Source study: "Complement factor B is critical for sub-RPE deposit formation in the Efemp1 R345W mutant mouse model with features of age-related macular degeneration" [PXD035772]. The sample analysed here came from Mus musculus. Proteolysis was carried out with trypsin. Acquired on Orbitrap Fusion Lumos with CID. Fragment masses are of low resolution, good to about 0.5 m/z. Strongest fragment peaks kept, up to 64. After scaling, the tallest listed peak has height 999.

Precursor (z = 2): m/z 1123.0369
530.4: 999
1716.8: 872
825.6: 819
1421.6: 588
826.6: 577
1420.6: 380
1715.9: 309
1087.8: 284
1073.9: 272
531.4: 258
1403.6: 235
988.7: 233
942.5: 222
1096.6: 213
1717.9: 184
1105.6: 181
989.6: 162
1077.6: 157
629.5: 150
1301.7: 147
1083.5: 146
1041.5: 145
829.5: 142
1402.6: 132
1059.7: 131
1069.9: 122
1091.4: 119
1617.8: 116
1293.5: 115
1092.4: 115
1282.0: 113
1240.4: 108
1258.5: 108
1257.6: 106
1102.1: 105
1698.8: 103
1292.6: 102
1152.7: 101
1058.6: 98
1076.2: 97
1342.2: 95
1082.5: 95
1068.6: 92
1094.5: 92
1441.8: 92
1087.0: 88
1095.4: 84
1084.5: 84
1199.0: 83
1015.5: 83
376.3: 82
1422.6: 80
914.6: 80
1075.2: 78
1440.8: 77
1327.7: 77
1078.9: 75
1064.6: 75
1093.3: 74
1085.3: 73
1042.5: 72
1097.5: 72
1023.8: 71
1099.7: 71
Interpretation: EAGDGVFEC[Carbamidomethyl]EYYPVVPGK[TMT6plex]
How sure: confident, 99%
Calculated mass: 2244.0612 Da; Mass error: -0.9 ppm; Backbone bonds with an ion: 9 of 17; From protein: Filamin-C (Flnc, Q8VHX6); Residues: 528-545; Order not fixed by the main ion series: A2-V6, F7-E8, C9-E10, P13-V14, P16-G17
Assigned peaks: 376.3 -> y1, 530.4 -> y3, 629.5 -> y4, 825.6 -> y6, 988.7 -> y7, 1440.8 -> y10, 1716.8 -> y12, 1058.6 -> y17++, 1094.5 -> b10, 1257.6 -> b11, 1420.6 -> b12, 1715.9 -> b15, 1402.6 -> b12-H2O, 1698.8 -> y12-H2O or b15-NH3, 531.4 -> y3 iso1, 989.6 -> y7 iso1, 1717.9 -> y12 iso1